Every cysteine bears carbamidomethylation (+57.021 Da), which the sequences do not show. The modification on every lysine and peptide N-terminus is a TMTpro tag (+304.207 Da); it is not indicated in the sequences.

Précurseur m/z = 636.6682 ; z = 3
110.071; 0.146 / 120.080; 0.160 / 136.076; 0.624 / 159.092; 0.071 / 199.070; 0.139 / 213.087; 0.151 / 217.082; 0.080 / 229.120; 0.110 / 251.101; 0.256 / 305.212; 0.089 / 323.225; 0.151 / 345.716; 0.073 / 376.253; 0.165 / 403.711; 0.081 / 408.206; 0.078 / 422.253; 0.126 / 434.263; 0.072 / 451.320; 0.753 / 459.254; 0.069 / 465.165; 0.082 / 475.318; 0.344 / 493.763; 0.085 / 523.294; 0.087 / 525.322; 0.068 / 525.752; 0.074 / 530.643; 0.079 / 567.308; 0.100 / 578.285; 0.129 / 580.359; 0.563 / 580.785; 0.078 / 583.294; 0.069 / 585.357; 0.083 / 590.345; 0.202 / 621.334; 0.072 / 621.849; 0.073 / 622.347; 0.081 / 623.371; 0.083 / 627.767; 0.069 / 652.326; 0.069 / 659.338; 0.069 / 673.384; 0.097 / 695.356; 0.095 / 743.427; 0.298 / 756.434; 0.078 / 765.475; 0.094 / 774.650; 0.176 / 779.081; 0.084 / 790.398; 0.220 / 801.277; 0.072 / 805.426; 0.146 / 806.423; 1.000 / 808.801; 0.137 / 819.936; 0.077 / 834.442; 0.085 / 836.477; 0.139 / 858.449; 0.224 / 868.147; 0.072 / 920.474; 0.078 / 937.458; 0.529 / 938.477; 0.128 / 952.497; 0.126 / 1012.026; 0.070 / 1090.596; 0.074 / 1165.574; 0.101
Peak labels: 451.320 = y1 +K | 580.359 = y2 +E | 743.427 = y3 +Y | 858.449 = y4 +D | 376.253 = b1 +A | 475.318 = b2 +V | 590.345 = b3 +D | 806.423 = b5 +TD | 937.458 = b6 +M | 1165.574 = b8 +ID | 673.384 = b4-18 | 199.070 = internal-DT-18 | 217.082 = internal-DT | 229.120 = internal-ID | 136.076 = imm. Y | 305.212 = whole tag
Rank 1: AVDTDMIDYEK (secure)
Modified residues: only the fixed ones; Calculated monoisotopic mass: 1906.9843 Da; Precursor mass error: -0.8 ppm; Share of listed intensity explained: 52%; Backbone bonds with an ion: 9 of 10; Source protein: Nucleoside diphosphate phosphatase ENTPD5 (ENTPD5, O75356); Location: 336-346

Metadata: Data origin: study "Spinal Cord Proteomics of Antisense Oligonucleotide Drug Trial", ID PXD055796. Taxon: Homo sapiens. Recorded for this sample: run type: fraction series; material: spinal cord tissue; extract: high-pH reversed-phase peptide fraction; fraction: 54. The digest was prepared with trypsin. Fragment spectra were generated by HCD and measured on Orbitrap Astral.